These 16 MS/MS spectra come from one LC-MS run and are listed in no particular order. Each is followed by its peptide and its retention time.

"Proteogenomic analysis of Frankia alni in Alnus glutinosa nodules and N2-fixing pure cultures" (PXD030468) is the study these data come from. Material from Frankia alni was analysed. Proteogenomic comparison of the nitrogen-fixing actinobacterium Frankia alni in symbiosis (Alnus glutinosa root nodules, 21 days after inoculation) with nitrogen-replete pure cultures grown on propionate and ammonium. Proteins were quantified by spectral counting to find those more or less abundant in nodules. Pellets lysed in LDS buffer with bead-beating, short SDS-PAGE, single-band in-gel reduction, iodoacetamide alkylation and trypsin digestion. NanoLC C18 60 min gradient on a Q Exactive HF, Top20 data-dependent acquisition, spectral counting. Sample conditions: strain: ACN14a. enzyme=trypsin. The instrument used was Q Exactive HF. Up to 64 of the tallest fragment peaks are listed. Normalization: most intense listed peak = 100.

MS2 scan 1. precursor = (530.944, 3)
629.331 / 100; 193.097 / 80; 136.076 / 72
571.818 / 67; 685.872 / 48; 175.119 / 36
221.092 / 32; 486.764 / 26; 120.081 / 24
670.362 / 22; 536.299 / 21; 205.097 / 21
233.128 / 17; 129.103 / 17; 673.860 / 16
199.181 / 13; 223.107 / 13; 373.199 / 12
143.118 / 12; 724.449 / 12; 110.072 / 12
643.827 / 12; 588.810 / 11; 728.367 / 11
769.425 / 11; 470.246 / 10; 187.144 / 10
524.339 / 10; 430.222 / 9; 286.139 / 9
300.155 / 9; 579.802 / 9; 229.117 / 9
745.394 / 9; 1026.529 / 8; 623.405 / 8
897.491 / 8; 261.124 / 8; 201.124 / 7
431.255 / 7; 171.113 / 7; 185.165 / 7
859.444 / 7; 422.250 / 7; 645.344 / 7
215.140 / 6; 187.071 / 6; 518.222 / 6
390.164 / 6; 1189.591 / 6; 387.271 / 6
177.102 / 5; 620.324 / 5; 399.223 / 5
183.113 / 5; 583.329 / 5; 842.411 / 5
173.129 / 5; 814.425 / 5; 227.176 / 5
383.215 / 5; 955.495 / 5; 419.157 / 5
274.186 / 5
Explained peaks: 175.119 is y1 | 745.394 is y6 | 373.199 is y6(2+) | 859.444 is y7 | 430.222 is y7(2+) | 486.764 is y8(2+) | 536.299 is y9(2+) | 571.818 is y10(2+) | 629.331 is y11(2+) | 685.872 is y12(2+) | 221.092 is b2 | 728.367 is y6-17 | 842.411 is y7-17 | 955.495 is y8-17 | 620.324 is y11-18(2+) | 193.097 is a2 | 143.118 is int(AV-28) | 171.113 is int(AV) | 187.071 is int(DA) | 201.124 is int(LD-28) | 229.117 is int(LD) | 286.139 is int(DAV) | 300.155 is int(LDA) | 399.223 is int(LDAV) | 136.076 is Y immonium
Candidate peptides:
* GYLDAVINPSETRR (high)
Looks chimeric with: FGVPYEQVSLSAHR, 3+, precursor 530.61. Ions: 205.097 is b2 | 383.215 is y3 | 470.246 is y4 | 583.329 is y5 | 670.362 is y6 | 897.491 is y8 | 1026.529 is y9 | 1189.591 is y10
RT (min): 42.6

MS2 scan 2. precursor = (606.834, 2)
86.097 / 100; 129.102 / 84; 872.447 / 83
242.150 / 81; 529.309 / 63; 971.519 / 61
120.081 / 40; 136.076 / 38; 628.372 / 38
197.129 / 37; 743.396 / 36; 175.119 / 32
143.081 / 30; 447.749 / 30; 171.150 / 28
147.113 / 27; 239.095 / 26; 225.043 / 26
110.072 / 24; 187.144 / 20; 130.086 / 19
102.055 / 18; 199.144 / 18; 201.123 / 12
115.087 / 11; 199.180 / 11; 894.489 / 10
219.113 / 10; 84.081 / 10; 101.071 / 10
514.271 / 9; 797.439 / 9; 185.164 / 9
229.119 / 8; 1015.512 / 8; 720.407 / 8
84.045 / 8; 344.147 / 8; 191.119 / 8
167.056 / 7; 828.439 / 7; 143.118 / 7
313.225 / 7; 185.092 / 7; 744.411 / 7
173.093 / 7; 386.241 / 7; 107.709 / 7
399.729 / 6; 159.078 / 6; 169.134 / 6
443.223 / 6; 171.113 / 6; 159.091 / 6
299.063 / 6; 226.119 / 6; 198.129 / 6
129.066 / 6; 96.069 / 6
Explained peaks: 175.119 is y1 | 529.309 is y5 | 628.372 is y6 | 872.447 is y8 | 971.519 is y9 | 143.081 is b2 | 242.150 is b3 | 115.087 is a2 | 344.147 is int(VED) | 84.045 is E-18 immonium | 102.055 is E immonium
Candidate peptides:
* AAVVEDVPGVTR (high)
RT (min): 35.9

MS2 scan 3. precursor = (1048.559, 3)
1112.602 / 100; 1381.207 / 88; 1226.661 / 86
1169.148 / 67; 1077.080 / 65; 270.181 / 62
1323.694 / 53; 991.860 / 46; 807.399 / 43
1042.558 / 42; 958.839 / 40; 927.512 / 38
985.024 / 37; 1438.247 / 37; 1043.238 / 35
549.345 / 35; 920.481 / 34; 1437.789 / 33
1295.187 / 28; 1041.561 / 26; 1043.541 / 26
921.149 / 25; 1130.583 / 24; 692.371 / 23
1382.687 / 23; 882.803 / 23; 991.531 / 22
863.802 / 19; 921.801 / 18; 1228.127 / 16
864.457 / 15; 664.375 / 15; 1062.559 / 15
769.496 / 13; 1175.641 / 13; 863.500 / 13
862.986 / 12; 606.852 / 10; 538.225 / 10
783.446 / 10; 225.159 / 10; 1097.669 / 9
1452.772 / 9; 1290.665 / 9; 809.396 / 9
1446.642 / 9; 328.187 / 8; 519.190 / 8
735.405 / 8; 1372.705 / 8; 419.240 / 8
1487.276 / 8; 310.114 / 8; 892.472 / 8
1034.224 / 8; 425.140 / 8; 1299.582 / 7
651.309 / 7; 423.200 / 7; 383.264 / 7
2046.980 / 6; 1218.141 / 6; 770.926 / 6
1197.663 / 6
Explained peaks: 769.496 is y7 | 1097.669 is y10 | 549.345 is y10(2+) | 606.852 is y11(2+) | 735.405 is y14(2+) | 770.926 is y15(2+) | 862.986 is y17(2+) | 927.512 is y18(2+) | 985.024 is y19(2+) | 1041.561 is y20(2+) | 1077.080 is y21(2+) | 1112.602 is y22(2+) | 1169.148 is y23(2+) | 1226.661 is y24(2+) | 1295.187 is y25(2+) | 1323.694 is y26(2+) | 1381.207 is y27(2+) | 958.839 is y28(3+) | 1487.276 is y29(2+) | 991.860 is y29(3+) | 270.181 is b3 | 383.264 is b4 | 692.371 is b7 | 807.399 is b8 | 920.481 is b9 | 991.531 is b10 | 1062.559 is b11 | 1175.641 is b12 | 1290.665 is b13 | 2046.980 is b21 | 1452.772 is y14-17 | 1218.141 is y24-17(2+) | 1372.705 is y27-17(2+) | 664.375 is a7 | 1042.558 is prec-18(3+) | 310.114 is int(DGH) | 328.187 is int(VID) | 423.200 is int(IDGH) | 425.140 is int(DGHD)
Candidate peptides:
* AVVIDGHDIAAIDEALAGAEDATRPTVILAR (high)
RT (min): 59.7

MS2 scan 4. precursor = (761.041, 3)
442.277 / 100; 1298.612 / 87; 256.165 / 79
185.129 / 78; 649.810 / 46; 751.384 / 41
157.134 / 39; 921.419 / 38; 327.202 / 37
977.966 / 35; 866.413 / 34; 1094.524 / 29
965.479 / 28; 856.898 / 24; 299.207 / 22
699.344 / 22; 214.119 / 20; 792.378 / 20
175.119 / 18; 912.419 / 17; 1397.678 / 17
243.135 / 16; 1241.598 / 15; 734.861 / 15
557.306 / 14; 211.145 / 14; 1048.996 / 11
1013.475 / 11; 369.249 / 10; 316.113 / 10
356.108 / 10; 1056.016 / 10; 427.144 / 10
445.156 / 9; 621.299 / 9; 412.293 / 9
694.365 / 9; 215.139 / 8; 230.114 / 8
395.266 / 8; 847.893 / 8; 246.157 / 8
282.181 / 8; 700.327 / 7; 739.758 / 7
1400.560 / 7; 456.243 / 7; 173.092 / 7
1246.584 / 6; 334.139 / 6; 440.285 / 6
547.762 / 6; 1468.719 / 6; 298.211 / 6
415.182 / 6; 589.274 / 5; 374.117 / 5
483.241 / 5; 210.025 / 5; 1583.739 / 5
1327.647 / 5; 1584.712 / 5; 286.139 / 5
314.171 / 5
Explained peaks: 175.119 is y1 | 246.157 is y2 | 442.277 is y4 | 557.306 is y5 | 694.365 is y6 | 751.384 is y7 | 866.413 is y8 | 965.479 is y9 | 483.241 is y9(2+) | 1094.524 is y10 | 547.762 is y10(2+) | 1241.598 is y11 | 621.299 is y11(2+) | 1298.612 is y12 | 649.810 is y12(2+) | 1397.678 is y13 | 699.344 is y13(2+) | 1468.719 is y14 | 734.861 is y14(2+) | 1583.739 is y15 | 792.378 is y15(2+) | 856.898 is y16(2+) | 921.419 is y17(2+) | 977.966 is y18(2+) | 1013.475 is y19(2+) | 1048.996 is y20(2+) | 185.129 is b2 | 256.165 is b3 | 327.202 is b4 | 440.285 is b5 | 847.893 is y16-18(2+) | 912.419 is y17-18(2+) | 157.134 is a2 | 299.207 is a4 | 412.293 is a5 | 214.119 is int(AAA) | 215.139 is int(LE-28) | 243.135 is int(LE) | 286.139 is int(DAV) | 314.171 is int(ALE) | 316.113 is int(EDA) | 334.139 is int(GFE) | 356.108 is int(EED-18) | 374.117 is int(EED) | 415.182 is int(EDAV) | 445.156 is int(EEDA)
Candidate peptides:
* LAAALEEDAVGFEVDGHDPVAR (high)
RT (min): 51.8

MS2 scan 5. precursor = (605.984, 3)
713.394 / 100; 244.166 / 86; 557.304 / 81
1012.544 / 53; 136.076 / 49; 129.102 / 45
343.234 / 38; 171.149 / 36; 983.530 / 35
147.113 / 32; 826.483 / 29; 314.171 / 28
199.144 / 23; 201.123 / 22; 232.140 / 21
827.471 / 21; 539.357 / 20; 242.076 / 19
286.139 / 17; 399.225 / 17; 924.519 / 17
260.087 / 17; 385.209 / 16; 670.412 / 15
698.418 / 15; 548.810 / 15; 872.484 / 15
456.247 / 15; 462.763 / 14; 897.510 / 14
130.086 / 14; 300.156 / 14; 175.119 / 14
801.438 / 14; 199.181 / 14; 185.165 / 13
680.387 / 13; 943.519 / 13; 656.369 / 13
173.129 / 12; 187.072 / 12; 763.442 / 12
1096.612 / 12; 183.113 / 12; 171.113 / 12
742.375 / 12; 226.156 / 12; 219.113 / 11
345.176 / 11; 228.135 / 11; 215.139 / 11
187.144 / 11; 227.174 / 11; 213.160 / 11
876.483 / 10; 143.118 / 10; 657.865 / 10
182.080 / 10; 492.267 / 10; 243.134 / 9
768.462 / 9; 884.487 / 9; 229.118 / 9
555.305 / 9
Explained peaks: 147.113 is y1 | 343.234 is y3 | 539.357 is y5 | 763.442 is y7 | 983.530 is y9 | 492.267 is y9(2+) | 1096.612 is y10 | 548.810 is y10(2+) | 657.865 is y12(2+) | 260.087 is b3 | 129.102 is y1-18 | 130.086 is y1-17 | 242.076 is b3-18 | 136.076 is Y immonium
Candidate peptides:
* GSDLEFALGYSHPVPVK (fairly high)
RT (min): 48.3

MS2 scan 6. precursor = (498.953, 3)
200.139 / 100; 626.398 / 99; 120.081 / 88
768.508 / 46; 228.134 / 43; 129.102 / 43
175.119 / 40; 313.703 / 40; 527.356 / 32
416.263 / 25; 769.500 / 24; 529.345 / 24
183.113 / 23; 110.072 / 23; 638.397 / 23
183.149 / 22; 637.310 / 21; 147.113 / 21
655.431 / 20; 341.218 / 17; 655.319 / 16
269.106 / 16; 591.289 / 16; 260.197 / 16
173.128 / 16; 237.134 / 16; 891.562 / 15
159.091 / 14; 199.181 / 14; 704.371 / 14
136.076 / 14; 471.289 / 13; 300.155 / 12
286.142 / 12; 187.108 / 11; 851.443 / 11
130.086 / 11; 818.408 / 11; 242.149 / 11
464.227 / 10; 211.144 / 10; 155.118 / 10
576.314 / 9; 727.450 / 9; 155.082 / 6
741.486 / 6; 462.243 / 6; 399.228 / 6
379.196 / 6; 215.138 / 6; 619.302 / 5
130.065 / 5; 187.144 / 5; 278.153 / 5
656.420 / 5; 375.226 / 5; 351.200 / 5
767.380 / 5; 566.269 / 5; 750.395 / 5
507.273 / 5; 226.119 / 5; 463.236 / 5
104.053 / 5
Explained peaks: 175.119 is y1 | 416.263 is y3 | 529.345 is y4 | 626.398 is y5 | 313.703 is y5(2+) | 727.450 is y6 | 269.106 is b2 | 655.319 is b6 | 566.269 is b5-18 | 637.310 is b6-18 | 750.395 is b7-18 | 851.443 is b8-18 | 104.053 is M immonium | 110.072 is H immonium
Candidate peptides:
* MHTLTALTPLLQR (high)
RT (min): 48.9

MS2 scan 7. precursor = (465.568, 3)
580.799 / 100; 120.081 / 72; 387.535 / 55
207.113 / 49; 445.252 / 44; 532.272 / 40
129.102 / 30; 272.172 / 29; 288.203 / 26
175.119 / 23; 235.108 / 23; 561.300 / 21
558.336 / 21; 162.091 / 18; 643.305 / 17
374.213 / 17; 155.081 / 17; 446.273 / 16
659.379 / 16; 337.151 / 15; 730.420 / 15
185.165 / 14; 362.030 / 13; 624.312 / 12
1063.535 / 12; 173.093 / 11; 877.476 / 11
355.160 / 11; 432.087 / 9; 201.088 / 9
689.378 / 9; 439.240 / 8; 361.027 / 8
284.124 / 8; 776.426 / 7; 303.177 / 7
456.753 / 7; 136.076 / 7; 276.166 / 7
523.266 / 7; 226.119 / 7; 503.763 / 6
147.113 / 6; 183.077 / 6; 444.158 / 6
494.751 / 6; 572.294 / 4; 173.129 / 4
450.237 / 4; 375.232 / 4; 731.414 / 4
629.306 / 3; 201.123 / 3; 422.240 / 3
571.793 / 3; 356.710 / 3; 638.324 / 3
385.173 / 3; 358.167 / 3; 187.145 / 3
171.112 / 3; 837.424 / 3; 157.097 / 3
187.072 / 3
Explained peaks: 175.119 is y1 | 276.166 is y2 | 375.232 is y3 | 446.273 is y4 | 561.300 is y5 | 776.426 is y7 | 877.476 is y8 | 439.240 is y8(2+) | 503.763 is y9(2+) | 1063.535 is y10 | 532.272 is y10(2+) | 580.799 is y11(2+) | 387.535 is y11(3+) | 624.312 is y12(2+) | 235.108 is b2 | 494.751 is y9-18(2+) | 523.266 is y10-18(2+) | 571.793 is y11-18(2+) | 207.113 is a2 | 155.081 is int(PG) | 171.112 is int(AV) | 173.129 is int(VT-28) | 187.072 is int(GE) | 201.123 is int(VT) | 284.124 is int(PGE) | 385.173 is int(PGET) | 120.081 is F immonium | 572.294 is y11-18(2+) M+1
Candidate peptides:
* FSPGETSKDAVTR (high)
RT (min): 18.3

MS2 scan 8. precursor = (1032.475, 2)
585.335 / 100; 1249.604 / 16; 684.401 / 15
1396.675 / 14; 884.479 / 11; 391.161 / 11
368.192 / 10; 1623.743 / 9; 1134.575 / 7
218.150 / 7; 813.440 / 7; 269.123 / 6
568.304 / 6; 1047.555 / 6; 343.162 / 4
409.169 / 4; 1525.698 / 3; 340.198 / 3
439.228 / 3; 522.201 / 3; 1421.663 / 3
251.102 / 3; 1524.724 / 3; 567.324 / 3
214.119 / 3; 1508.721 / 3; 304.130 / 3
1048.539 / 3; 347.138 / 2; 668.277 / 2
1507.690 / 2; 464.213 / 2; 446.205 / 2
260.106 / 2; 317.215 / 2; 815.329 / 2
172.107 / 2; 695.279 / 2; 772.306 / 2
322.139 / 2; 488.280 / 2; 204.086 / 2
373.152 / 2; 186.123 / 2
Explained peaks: 218.150 is y2 | 317.215 is y3 | 488.280 is y5 | 585.335 is y6 | 684.401 is y7 | 813.440 is y8 | 884.479 is y9 | 1047.555 is y10 | 1134.575 is y11 | 1249.604 is y12 | 1396.675 is y13 | 1524.724 is y14 | 322.139 is b3 | 409.169 is b4 | 668.277 is b6 | 815.329 is b7 | 568.304 is y6-17 | 1507.690 is y14-17 | 304.130 is b3-18 | 391.161 is b4-18 | 522.201 is b5-18 | 186.123 is int(NV-28) | 214.119 is int(NV) | 251.102 is int(SY) | 260.106 is int(MQ) | 269.123 is int(PGN) | 347.138 is int(SMQ) | 368.192 is int(VPGN) | 439.228 is int(PGNVA)
Candidate peptides:
* ASYSMQFDSYAEVPGNVAK (high)
RT (min): 51.3

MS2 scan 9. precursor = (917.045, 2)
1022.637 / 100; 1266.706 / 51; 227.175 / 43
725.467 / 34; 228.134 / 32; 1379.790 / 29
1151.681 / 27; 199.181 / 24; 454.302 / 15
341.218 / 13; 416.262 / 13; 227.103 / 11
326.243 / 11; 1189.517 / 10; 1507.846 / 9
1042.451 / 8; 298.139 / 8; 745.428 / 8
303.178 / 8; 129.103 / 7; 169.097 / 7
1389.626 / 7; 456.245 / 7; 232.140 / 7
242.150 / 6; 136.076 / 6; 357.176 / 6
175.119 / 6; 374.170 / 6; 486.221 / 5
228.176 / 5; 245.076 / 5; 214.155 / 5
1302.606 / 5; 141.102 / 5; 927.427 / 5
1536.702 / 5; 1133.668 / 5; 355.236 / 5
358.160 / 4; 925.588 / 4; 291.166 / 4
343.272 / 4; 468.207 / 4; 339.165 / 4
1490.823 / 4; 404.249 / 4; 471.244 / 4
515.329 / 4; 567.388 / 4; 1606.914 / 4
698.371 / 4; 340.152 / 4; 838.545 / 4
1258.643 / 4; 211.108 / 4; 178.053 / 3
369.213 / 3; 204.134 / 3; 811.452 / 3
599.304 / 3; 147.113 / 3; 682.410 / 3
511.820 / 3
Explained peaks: 175.119 is y1 | 232.140 is y2 | 303.178 is y3 | 416.262 is y4 | 515.329 is y5 | 725.467 is y7 | 838.545 is y8 | 925.588 is y9 | 1022.637 is y10 | 511.820 is y10(2+) | 1151.681 is y11 | 1266.706 is y12 | 1379.790 is y13 | 1507.846 is y14 | 1606.914 is y15 | 227.175 is b2 | 326.243 is b3 | 454.302 is b4 | 567.388 is b5 | 682.410 is b6 | 811.452 is b7 | 1133.668 is y11-18 | 1490.823 is y14-17 | 745.428 is y14-18(2+) | 199.181 is a2 | 214.155 is int(QL-28) | 227.103 is int(EP) | 228.134 is int(VQ) | 242.150 is int(QL) | 245.076 is int(DE) | 340.152 is int(LDE-18) | 341.218 is int(IVQ) | 357.176 is int(QLD) | 358.160 is int(LDE) | 456.245 is int(VQLD) | 486.221 is int(QLDE)
Candidate peptides:
* LIVQLDEPSLPLVLAGR (high)
RT (min): 61.2

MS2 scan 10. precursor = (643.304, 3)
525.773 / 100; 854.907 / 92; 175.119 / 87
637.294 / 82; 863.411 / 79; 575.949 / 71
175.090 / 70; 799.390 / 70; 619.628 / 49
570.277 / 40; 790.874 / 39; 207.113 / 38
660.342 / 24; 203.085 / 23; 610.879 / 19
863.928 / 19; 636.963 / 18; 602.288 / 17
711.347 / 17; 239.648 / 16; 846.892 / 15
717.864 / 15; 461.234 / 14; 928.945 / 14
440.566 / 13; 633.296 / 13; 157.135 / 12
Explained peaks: 175.119 is y1 | 239.648 is y3(2+) | 461.234 is y7(2+) | 660.342 is y10(2+) | 717.864 is y11(2+) | 799.390 is y12(2+) | 863.411 is y13(2+) | 575.949 is y13(3+) | 928.945 is y14(2+) | 619.628 is y14(3+) | 203.085 is b2 | 790.874 is y12-17(2+) | 854.907 is y13-17(2+) | 175.090 is a2 | 637.294 is prec-18(3+)
Candidate peptides:
* AMQYDLRENAEEFRR (fairly high)
RT (min): 32.4

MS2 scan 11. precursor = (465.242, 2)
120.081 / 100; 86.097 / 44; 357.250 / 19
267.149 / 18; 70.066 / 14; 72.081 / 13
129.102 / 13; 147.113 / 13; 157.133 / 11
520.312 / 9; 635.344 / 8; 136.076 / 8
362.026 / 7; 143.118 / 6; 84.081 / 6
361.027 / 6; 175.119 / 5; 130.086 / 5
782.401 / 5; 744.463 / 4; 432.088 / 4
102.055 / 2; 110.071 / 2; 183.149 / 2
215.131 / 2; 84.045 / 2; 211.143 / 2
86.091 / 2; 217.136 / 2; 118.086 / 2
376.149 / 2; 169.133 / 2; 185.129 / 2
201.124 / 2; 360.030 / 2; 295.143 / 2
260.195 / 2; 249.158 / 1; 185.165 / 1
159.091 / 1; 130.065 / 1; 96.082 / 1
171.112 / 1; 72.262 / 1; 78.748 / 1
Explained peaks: 147.113 is y1 | 260.195 is y2 | 357.250 is y3 | 520.312 is y4 | 635.344 is y5 | 782.401 is y6 | 295.143 is b2 | 129.102 is y1-18 | 130.086 is y1-17 | 267.149 is a2 | 183.149 is int(PL-28) | 211.143 is int(PL) | 376.149 is int(DYP) | 70.066 is P immonium | 84.081 is K-17 immonium | 86.097 is L/I immonium | 120.081 is F immonium | 136.076 is Y immonium
Candidate peptides:
* FFDYPLK (high)
RT (min): 48.6

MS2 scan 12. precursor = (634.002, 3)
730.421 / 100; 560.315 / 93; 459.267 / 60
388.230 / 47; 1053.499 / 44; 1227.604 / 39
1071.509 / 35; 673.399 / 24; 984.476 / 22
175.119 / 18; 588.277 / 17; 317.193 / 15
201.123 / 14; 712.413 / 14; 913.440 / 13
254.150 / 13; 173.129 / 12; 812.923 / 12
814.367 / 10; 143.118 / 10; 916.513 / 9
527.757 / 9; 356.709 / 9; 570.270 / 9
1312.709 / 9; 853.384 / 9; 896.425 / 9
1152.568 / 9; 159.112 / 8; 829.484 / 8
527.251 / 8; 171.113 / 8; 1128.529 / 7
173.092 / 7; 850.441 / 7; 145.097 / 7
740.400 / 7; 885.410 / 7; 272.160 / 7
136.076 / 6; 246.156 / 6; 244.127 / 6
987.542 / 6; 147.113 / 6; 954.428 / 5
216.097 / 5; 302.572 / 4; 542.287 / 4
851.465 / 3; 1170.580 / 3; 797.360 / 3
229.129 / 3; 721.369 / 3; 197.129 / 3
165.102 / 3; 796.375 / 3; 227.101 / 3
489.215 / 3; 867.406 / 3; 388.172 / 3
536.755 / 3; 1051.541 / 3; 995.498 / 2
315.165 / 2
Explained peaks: 175.119 is y1 | 246.156 is y2 | 317.193 is y3 | 388.230 is y4 | 459.267 is y5 | 560.315 is y6 | 673.399 is y7 | 730.421 is y8 | 829.484 is y9 | 916.513 is y10 | 1312.709 is y14 | 850.441 is y17(2+) | 201.123 is b2 | 588.277 is b5 | 814.367 is b7 | 913.440 is b8 | 984.476 is b9 | 1071.509 is b10 | 1170.580 is b11 | 1227.604 is b12 | 721.369 is b14(2+) | 229.129 is y2-17 | 712.413 is y8-18 | 356.709 is y8-18(2+) | 570.270 is b5-18 | 1053.499 is b10-18 | 527.251 is b10-18(2+) | 1152.568 is b11-18 | 173.129 is a2 | 143.118 is int(VA-28) | 145.097 is int(TA-28) | 171.113 is int(VA) | 173.092 is int(TA) | 227.101 is int(PE) | 244.127 is int(SVG) | 254.150 is int(GLT-18) | 272.160 is int(GLT) | 315.165 is int(ASVG) | 136.076 is Y immonium | 527.757 is b10-18(2+) M+1
Candidate peptides:
* VTYSHPEVASVGLTAAAAR (high)
RT (min): 36.6

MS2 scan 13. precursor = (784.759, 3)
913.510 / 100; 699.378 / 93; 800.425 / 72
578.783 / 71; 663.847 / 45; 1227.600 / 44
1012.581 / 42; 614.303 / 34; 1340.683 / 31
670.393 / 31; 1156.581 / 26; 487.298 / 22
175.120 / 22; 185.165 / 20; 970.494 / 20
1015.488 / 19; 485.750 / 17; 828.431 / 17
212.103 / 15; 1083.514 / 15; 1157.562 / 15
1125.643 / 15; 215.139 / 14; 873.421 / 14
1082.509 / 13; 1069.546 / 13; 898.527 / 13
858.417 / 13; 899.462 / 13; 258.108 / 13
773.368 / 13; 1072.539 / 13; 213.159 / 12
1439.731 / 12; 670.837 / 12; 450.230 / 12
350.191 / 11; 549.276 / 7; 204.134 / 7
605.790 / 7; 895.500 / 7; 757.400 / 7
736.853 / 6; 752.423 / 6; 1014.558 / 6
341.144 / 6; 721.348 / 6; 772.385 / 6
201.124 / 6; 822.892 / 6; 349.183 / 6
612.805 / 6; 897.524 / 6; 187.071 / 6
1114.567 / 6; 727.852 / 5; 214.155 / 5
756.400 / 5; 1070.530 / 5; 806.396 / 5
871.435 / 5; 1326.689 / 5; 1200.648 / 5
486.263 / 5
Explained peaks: 175.120 is y1 | 487.298 is y4 | 699.378 is y6 | 350.191 is y6(2+) | 800.425 is y7 | 913.510 is y8 | 1012.581 is y9 | 1125.643 is y10 | 828.431 is b7 | 899.462 is b8 | 450.230 is b8(2+) | 970.494 is b9 | 485.750 is b9(2+) | 1156.581 is b11 | 578.783 is b11(2+) | 1227.600 is b12 | 614.303 is b12(2+) | 1340.683 is b13 | 670.837 is b13(2+) | 1439.731 is b14 | 895.500 is y8-18 | 349.183 is b6-17(2+) | 605.790 is b12-17(2+) | 185.165 is int(LV-28) | 187.071 is int(AD) | 213.159 is int(LV) | 215.139 is int(LT) | 258.108 is int(AAD) | 341.144 is int(PDQ)
Candidate peptides:
* VSRLEENAAADALVLTPDQLAR (high)
RT (min): 53.1

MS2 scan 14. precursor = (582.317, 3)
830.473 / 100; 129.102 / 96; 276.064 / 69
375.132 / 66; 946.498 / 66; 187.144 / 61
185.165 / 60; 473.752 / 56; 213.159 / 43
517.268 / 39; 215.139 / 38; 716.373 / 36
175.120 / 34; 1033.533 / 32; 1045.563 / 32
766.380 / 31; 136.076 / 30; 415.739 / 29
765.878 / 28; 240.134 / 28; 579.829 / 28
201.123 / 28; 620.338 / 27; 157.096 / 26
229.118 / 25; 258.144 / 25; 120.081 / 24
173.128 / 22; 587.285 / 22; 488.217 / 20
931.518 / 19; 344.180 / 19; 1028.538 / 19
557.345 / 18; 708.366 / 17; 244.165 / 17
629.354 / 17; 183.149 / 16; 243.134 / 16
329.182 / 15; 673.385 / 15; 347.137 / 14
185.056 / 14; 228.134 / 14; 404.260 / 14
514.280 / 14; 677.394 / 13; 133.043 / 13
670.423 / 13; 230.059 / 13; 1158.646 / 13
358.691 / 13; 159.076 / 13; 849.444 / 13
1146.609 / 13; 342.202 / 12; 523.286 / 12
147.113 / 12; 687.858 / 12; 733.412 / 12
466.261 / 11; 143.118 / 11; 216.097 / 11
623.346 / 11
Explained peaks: 147.113 is y1 | 244.165 is y2 | 677.394 is y6 | 849.444 is y8 | 946.498 is y9 | 473.752 is y9(2+) | 1033.533 is y10 | 517.268 is y10(2+) | 1146.609 is y11 | 623.346 is y12(2+) | 687.858 is y13(2+) | 157.096 is b2 | 258.144 is b3 | 240.134 is b3-18 | 129.102 is a2 | 342.202 is int(IEV) | 344.180 is int(TIE) | 120.081 is F immonium
Candidate peptides:
* GVTIEVLSPGDGKTFPK (fairly high)
RT (min): 45.2

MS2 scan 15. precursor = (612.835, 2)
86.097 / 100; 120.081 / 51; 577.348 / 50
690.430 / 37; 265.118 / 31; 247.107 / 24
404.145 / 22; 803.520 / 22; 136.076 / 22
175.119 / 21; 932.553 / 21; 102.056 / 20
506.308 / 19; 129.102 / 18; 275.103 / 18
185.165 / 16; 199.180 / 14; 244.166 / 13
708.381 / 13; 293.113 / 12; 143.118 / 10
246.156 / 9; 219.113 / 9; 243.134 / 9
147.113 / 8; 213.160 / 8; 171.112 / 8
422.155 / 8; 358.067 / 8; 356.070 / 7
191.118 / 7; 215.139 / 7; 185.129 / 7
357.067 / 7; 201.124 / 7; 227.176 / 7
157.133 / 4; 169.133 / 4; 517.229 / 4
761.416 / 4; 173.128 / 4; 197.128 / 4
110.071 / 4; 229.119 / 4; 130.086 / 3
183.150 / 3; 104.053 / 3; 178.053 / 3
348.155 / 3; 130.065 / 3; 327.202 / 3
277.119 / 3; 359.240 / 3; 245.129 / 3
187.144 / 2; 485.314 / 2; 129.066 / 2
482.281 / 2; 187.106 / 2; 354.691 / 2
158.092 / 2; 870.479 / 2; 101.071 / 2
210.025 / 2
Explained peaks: 175.119 is y1 | 246.156 is y2 | 359.240 is y3 | 506.308 is y4 | 577.348 is y5 | 690.430 is y6 | 803.520 is y7 | 932.553 is y8 | 293.113 is b2 | 422.155 is b3 | 158.092 is y1-17 | 275.103 is b2-18 | 404.145 is b3-18 | 517.229 is b4-18 | 102.056 is a1 | 265.118 is a2 | 157.133 is int(LA-28) | 185.129 is int(LA) | 191.118 is int(AF-28) | 199.180 is int(LL-28) | 215.139 is int(EL-28) | 219.113 is int(AF) | 227.176 is int(LL) | 243.134 is int(EL) | 86.097 is L/I immonium | 120.081 is F immonium | 136.076 is Y immonium
Candidate peptides:
* EYELLAFLAR (high)
RT (min): 61.7

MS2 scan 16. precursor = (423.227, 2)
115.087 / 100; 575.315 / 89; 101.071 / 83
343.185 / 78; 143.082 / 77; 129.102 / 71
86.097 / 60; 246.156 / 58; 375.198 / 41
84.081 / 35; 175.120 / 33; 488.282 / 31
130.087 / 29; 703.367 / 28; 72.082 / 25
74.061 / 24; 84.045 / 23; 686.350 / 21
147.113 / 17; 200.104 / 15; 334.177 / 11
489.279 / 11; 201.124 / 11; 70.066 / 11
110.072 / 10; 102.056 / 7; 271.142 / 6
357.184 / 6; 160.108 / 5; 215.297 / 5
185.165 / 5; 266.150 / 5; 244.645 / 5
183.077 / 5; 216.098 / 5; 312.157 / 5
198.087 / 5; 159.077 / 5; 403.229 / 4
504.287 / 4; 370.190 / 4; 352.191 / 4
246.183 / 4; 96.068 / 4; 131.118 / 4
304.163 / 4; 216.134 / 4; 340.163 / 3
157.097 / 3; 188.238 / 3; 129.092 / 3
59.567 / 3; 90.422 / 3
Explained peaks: 175.120 is y1 | 246.156 is y2 | 375.198 is y3 | 488.282 is y4 | 244.645 is y4(2+) | 575.315 is y5 | 703.367 is y6 | 352.191 is y6(2+) | 143.082 is b2 | 271.142 is b3 | 357.184 is y3-18 | 686.350 is y6-17 | 343.185 is y6-18(2+) | 340.163 is b4-18 | 115.087 is a2 | 198.087 is int(QS-18) | 200.104 is int(AQ) | 201.124 is int(SL) | 216.098 is int(QS) | 84.045 is E-18 immonium | 86.097 is L/I immonium | 101.071 is Q immonium | 102.056 is E immonium
Candidate peptides:
* AAQSLEAR (high)
RT (min): 11.0